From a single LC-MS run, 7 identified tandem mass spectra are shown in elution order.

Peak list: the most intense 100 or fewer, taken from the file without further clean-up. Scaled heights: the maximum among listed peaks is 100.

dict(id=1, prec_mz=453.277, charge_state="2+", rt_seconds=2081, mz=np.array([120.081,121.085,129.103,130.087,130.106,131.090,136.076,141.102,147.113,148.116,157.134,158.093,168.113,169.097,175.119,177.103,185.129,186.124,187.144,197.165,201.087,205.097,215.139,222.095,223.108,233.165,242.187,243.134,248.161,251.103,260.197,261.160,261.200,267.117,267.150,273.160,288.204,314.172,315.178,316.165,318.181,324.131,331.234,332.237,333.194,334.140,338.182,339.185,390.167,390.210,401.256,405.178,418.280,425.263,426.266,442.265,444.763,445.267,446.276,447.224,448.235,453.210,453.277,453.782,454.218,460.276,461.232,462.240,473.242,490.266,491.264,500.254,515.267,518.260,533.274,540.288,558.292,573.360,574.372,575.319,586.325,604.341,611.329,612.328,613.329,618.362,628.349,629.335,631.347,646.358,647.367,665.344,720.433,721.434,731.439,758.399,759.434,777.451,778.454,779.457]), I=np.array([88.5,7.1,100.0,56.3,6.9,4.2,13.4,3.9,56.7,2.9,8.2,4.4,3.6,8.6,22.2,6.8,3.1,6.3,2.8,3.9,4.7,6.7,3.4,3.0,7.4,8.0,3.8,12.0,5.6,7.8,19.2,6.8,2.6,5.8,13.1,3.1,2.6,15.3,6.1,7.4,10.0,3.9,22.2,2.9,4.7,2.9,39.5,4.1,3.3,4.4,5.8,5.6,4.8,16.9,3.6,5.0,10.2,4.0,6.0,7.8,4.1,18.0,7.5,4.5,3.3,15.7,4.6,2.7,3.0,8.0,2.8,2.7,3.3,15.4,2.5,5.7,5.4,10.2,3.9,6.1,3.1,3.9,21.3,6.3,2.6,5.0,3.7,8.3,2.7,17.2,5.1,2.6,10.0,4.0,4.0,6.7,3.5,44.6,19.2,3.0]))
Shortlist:
#1 KGFIEALK: near certain, 99%
Modifications: none
Formula: C43H72N10O11
Bond coverage: 7 of 7
Fragment annotation:
  129.103 y1-H2O
  120.081 imm(F)
  147.113 y1
  130.087 y1-NH3
  777.451 y7
  331.234 y3
  260.197 y2
  778.454 y7 isotope
  646.358 b6
  460.276 y4
  314.172 internal IEA
  243.134 internal IE
  573.360 y5
  444.763 prec-NH3++
  318.181 internal GFI
  720.433 y6
  169.097 b2-NH3
  629.335 b6-NH3
  157.134 internal AL-CO
  233.165 internal FI-CO
  447.224 internal GFIE
  453.277 prec++
  316.165 b3-NH3
  121.085 imm(F) isotope
  130.106 y1-H2O isotope
  261.160 internal FI
  177.103 internal GF-CO
  205.097 internal GF
  186.124 b2
  575.319 b5
  315.178 internal IEA isotope
  446.276 b4
  558.292 b5-NH3
  647.367 b6 isotope
  442.265 y4-H2O
  618.362 a6
  418.280 a4
  201.087 internal EA
  333.194 b3
  453.782 prec++ isotope
  131.090 y1-NH3 isotope
  445.267 prec-NH3++ isotope
  721.434 y6 isotope
  242.187 y2-H2O
  628.349 b6-H2O
  168.113 b2-H2O
  759.434 b7
  215.139 internal IE-CO
  185.129 internal AL
  779.457 y7 2nd isotope
  332.237 y3 isotope
  148.116 y1 isotope
  261.200 y2 isotope

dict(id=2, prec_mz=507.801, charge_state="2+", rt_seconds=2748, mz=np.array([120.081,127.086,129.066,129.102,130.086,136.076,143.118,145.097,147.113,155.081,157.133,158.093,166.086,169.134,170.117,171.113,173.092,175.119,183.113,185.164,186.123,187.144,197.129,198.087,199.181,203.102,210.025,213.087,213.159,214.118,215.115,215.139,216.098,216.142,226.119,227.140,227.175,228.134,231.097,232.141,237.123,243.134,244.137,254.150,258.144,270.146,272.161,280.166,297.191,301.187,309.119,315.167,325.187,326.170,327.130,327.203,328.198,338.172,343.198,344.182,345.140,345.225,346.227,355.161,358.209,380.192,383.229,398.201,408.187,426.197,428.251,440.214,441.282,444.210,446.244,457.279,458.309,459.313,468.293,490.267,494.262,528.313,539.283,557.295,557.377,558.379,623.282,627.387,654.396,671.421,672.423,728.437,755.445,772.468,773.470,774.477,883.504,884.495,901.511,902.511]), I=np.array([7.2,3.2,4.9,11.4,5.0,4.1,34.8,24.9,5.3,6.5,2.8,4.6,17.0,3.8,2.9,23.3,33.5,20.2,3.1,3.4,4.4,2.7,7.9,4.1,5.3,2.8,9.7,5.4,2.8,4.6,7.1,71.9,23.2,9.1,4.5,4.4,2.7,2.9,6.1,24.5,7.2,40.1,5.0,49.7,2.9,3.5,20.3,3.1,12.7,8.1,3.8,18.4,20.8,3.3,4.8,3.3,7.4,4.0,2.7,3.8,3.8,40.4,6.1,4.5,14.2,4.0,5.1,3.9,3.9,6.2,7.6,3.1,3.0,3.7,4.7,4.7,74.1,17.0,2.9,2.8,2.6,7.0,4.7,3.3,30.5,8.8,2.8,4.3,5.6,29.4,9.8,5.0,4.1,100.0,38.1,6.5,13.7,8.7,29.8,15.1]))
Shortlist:
#1 IETNVIIGR: near certain, 99%
Modifications: none
Formula: C44H79N13O14
Bond coverage: 8 of 8
Fragment annotation:
  772.468 y7
  458.309 y4
  215.139 a2
  345.225 y3
  243.134 b2
  773.470 y7 isotope
  143.118 internal IG-CO
  557.377 y5
  901.511 y8
  671.421 y6
  232.141 y2
  171.113 internal IG
  216.098 internal TN
  175.119 y1
  315.167 internal TNV
  459.313 y4 isotope
  902.511 y8 isotope
  883.504 y8-H2O
  672.423 y6 isotope
  216.142 a2 isotope
  558.379 y5 isotope
  428.251 internal TNVI
  328.198 y3-NH3
  215.115 y2-NH3
  774.477 y7 2nd isotope
  231.097 internal ET
  346.227 y3 isotope
  654.396 y6-NH3
  213.087 internal ET-H2O
  199.181 internal II-CO
  244.137 b2 isotope
  327.130 internal ETN-H2O
  539.283 b5-H2O
  214.118 internal NV
  158.093 y1-NH3
  186.123 internal NV-CO
  198.087 internal TN-H2O
  755.445 y7-NH3
  344.182 b3
  345.140 internal ETN
  444.210 internal ETNV
  185.164 internal VI-CO
  327.203 internal NVI
  557.295 b5
  326.170 b3-H2O
  440.214 b4-H2O
  441.282 y4-NH3
  213.159 internal VI
  203.102 internal ET-CO
  227.175 internal II

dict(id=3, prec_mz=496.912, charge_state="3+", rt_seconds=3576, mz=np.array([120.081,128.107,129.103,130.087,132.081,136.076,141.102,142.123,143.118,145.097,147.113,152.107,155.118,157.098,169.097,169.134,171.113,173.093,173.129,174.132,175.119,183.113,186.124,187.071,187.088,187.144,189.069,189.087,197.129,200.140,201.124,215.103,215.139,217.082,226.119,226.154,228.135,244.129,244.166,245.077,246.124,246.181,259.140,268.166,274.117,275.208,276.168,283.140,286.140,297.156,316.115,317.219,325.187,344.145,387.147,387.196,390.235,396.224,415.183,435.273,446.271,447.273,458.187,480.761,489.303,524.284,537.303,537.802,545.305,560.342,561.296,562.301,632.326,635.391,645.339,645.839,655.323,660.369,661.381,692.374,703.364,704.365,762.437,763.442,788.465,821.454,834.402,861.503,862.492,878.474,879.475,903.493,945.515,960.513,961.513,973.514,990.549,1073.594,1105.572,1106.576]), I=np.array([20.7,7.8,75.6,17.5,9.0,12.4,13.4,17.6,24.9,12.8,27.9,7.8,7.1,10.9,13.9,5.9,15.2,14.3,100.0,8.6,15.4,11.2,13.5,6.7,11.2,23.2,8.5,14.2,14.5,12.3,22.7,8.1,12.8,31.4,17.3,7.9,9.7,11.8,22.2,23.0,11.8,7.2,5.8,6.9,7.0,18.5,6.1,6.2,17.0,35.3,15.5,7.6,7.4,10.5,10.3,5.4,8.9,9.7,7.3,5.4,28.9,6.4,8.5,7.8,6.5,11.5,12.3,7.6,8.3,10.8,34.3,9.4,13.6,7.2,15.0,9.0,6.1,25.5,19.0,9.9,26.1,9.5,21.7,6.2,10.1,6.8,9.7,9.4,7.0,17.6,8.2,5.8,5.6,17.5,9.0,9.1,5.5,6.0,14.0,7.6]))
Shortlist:
#1 VGAPAQMMAADEAVK: near certain, 99%
Modifications: none
Formula: C62H105N17O21S2
Bond coverage: 11 of 14
Fragment annotation:
  129.103 a2
  297.156 internal PAQ
  147.113 y1
  703.364 y7
  130.087 y1-NH3
  226.119 internal GAP
  316.115 internal ADE
  632.326 y6
  200.140 a3
  524.284 b6
  157.098 b2
  396.224 b5
  834.402 y8
  228.135 b3
  704.365 y7 isotope
  317.219 y3
  325.187 b4
  415.183 internal DEAV
  246.181 y2
  655.323 b7

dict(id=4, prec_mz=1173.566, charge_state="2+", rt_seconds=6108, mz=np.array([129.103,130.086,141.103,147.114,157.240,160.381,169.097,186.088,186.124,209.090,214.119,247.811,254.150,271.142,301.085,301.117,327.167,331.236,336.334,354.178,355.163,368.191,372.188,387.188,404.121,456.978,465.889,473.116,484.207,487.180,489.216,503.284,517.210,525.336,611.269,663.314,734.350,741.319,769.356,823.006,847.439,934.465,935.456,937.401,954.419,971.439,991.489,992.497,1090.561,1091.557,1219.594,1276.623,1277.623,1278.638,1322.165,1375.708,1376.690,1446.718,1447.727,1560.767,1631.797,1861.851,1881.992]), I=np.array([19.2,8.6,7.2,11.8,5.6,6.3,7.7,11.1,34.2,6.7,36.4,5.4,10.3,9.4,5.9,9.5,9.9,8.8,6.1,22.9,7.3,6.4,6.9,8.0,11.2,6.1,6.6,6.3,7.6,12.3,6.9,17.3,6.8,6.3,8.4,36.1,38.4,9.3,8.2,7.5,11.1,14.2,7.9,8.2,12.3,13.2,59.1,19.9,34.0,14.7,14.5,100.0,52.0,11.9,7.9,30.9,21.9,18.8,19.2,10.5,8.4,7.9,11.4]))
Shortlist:
#1 NVGSLDDANAIGEVGSLAC[Carbamidomethyl]GDALK: near certain, 99%
Modifications: carbamidomethylation on C19
Formula: C96H160N28O38S
Bond coverage: 13 of 23
Fragment annotation:
  1276.623 y13
  991.489 y10
  1277.623 y13 isotope
  734.350 y7
  214.119 b2
  663.314 y6
  186.124 a2
  1090.561 y11
  992.497 y10 isotope
  129.103 y1-H2O
  503.284 y5
  1091.557 y11 isotope
  1219.594 y12
  934.465 y9
  147.114 y1
  186.088 internal AN
  847.439 y8
  301.117 internal DAN
  271.142 b3
  331.236 y3
  130.086 y1-NH3

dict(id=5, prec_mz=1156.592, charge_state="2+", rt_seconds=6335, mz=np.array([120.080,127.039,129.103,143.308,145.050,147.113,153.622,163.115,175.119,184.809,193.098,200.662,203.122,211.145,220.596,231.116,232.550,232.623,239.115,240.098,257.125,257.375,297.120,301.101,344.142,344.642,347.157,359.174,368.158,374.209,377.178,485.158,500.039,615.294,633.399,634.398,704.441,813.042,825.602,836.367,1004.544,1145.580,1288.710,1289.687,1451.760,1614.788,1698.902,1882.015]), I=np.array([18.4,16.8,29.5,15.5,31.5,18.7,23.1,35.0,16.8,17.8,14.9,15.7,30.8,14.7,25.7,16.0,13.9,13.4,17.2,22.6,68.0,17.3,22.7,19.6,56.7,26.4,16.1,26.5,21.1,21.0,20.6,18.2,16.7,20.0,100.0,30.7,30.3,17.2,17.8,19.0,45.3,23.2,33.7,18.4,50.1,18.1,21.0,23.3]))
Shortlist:
#1 MVQQGAFVYGNIGNEAPLYIK: very likely, 90%
Modifications: none
Formula: C106H162N26O30S
Bond coverage: 8 of 20
Fragment annotation:
  633.399 y5
  257.125 internal QGA
  1451.760 y13
  1004.544 y9
  203.122 a2
  634.398 y5 isotope
  704.441 y6
  129.103 y1-H2O
  359.174 b3
  374.209 internal PLY
  615.294 b6
  147.113 y1
  120.080 imm(F)
  231.116 b2

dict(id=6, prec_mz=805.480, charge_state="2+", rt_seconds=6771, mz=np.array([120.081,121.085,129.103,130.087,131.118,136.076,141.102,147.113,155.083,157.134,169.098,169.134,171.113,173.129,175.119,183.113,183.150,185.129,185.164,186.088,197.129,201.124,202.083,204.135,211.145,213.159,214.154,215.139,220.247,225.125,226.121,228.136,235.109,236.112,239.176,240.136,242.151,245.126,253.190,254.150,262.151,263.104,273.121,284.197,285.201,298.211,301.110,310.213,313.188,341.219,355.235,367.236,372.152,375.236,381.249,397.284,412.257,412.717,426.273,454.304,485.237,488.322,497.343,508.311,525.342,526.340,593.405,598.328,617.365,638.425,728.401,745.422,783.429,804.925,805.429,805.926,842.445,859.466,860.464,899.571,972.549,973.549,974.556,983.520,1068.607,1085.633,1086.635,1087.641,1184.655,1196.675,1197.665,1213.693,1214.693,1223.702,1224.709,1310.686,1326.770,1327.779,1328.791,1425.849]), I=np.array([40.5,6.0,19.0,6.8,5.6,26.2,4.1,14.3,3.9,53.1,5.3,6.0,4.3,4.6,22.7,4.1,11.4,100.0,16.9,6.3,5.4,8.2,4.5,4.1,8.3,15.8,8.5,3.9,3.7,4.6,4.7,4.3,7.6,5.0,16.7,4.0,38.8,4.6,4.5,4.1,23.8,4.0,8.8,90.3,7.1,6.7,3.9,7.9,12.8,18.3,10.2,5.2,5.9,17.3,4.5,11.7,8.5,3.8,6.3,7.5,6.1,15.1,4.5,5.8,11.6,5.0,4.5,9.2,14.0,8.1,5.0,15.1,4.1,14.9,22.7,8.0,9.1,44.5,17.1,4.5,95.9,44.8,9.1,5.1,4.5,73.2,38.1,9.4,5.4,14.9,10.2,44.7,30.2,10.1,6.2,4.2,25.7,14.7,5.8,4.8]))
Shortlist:
#1 ALVLQIINQEIISR: very likely, 90%
Modifications: none
Formula: C72H128N20O21
Bond coverage: 12 of 13
Fragment annotation:
  185.129 b2
  972.549 y8
  284.197 b3
  1085.633 y9
  157.134 a2
  973.549 y8 isotope
  1213.693 y10
  859.466 y7
  242.151 internal LQ
  1086.635 y9 isotope
  1214.693 y10 isotope
  1326.770 y11
  262.151 y2
  175.119 y1
  341.219 internal VLQ
  375.236 y3
  860.464 y7 isotope
  185.164 internal LV-CO
  213.159 internal LV
  488.322 y4
  745.422 y6
  1196.675 y10-NH3
  1327.779 y11 isotope
  617.365 y5
  397.284 b4
  525.342 b5
  355.235 internal LQI
  1087.641 y9 2nd isotope
  842.445 y7-NH3
  974.556 y8 2nd isotope
  214.154 internal LQ-CO
  201.124 internal IS
  638.425 b6
  454.304 internal LVLQ
  285.201 b3 isotope
  485.237 internal INQE
  372.152 internal NQE
  508.311 b5-NH3
  1328.791 y11 2nd isotope
  728.401 y6-NH3
  1425.849 y12
  173.129 internal IS-CO
  245.126 y2-NH3
  497.343 a5
  1068.607 y9-NH3
  228.136 internal IN
  183.113 internal IS-H2O

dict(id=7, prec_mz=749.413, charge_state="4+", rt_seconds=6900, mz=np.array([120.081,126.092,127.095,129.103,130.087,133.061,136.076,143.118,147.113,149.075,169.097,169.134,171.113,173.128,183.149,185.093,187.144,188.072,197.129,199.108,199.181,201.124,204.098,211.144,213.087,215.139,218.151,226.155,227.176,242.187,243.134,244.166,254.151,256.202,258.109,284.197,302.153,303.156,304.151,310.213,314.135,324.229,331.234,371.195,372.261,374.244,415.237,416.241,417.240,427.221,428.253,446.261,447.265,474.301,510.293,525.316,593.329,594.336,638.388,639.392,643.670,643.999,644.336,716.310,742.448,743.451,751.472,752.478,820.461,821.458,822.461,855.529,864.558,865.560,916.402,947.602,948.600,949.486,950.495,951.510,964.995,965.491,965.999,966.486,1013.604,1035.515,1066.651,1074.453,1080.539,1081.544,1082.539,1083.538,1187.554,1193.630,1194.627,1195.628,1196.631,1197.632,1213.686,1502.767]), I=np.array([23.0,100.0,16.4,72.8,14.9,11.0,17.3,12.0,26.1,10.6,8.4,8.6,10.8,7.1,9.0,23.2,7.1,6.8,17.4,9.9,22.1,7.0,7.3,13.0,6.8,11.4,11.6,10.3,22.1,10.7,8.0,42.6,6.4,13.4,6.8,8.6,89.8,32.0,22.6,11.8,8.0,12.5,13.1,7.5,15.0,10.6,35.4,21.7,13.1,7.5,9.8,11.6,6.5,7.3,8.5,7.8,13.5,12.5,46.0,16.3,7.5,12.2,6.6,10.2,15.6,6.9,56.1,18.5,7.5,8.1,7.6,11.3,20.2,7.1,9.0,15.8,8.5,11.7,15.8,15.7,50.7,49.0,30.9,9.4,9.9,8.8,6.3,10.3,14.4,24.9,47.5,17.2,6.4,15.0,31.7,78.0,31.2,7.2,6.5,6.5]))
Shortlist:
#1 KLDAPILLTTPDTLSSDAESAIEQLKPK: near certain, 99%
Modifications: none
Formula: C132H224N32O46
Bond coverage: 14 of 27
Fragment annotation:
  129.103 y1-H2O
  751.472 b7
  964.995 y18++
  965.491 y18++ isotope
  638.388 b6
  244.166 y2
  965.999 y18++ 2nd isotope
  147.113 y1
  864.558 b8
  752.478 b7 isotope
  639.392 b6 isotope
  947.602 b9-H2O
  742.448 y6
  372.261 y3
  130.087 y1-NH3
  324.229 internal PIL
  643.999 y18+++ isotope
  855.529 y7
  242.187 b2
  226.155 y2-H2O
  1013.604 y9
  428.253 b4
  948.600 b9-H2O isotope
  314.135 internal TPD
  525.316 b10-NH3++
  427.221 internal PDTL
  371.195 internal IEQ
  643.670 y18+++
  474.301 b9-H2O++
  865.560 b8 isotope
  743.451 y6 isotope
  644.336 y18+++ 2nd isotope
  1502.767 y14
  1213.686 y11
  254.151 b5-H2O++
  1066.651 b10

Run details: A chain-elongating enrichment culture dominated by Clostridium kluyveri was grown in batch bioreactors with ethanol as the only substrate (or with added acetate or butyrate) to test whether the catabolic stoichiometry shifts, for example to direct ethanol-to-hexanoate conversion. Whole-cell shotgun proteomics compared biomass from the inoculum with samples taken at the start of later metabolic phases of the ethanol-only batch, each injected in technical replicate. The sample: organism: Clostridium kluyveri-dominated enrichment culture; material: cell pellet; medium: mineral medium. Proteins were subjected to digestion with trypsin. MS instrument: Q Exactive | fragmentation: HCD.